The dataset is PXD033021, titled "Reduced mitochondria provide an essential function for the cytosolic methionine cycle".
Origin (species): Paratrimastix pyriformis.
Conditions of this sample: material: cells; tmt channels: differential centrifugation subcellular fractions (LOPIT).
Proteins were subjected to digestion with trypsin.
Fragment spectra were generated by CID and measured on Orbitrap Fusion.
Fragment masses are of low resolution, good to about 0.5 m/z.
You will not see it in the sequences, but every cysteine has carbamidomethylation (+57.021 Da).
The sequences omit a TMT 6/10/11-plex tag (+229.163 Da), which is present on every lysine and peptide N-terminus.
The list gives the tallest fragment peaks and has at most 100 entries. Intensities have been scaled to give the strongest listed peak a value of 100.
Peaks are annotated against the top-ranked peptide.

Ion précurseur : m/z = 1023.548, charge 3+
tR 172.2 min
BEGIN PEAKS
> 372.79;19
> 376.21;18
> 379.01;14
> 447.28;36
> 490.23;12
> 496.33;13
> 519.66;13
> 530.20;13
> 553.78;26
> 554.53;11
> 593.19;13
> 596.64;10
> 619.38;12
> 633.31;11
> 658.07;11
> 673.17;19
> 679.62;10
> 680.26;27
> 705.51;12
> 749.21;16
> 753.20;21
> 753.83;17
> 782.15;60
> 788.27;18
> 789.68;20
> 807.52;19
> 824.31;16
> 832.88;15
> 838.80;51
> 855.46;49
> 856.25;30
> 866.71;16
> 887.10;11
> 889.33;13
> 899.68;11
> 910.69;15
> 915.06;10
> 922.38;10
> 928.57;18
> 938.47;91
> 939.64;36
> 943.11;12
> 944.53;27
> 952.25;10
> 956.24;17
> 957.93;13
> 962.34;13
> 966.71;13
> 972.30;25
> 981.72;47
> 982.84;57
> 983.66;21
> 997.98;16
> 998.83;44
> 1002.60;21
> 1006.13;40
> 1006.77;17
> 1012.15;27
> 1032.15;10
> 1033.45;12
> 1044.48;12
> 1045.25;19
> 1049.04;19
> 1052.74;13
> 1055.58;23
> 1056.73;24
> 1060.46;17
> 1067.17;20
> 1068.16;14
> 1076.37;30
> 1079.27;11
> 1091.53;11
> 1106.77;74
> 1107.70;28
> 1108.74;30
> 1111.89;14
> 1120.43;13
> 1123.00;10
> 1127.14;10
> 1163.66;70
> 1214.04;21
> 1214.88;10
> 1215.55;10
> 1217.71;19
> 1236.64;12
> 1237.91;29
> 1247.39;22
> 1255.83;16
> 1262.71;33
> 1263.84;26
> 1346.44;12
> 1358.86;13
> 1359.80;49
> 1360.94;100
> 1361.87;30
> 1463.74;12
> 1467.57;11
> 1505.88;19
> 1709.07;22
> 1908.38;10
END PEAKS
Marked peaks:
y8^2: 372.79
y10: 938.47
y12: 1106.77
y13: 1163.66
y25^2: 1214.04
b7: 855.46
b9: 1055.58
b12: 1358.86
b13: 1505.88
b15^2: 838.80
b16^2: 889.33
b24^2: 1247.39
y17^2 or b14^2: 782.15
y10 M+1: 939.64
Possible identities:
1. LGEGGVLTVFGVFGITEGPAPPPAATDGGR: 90%
Calculated mass: 3067.6181 Da | Matched intensity: 25% | Bonds covered: 12 of 29 | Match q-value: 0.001 | From protein: Uncharacterized protein (PAPYR_1154, A0ABQ8US92) | Observed mass: 3067.622 Da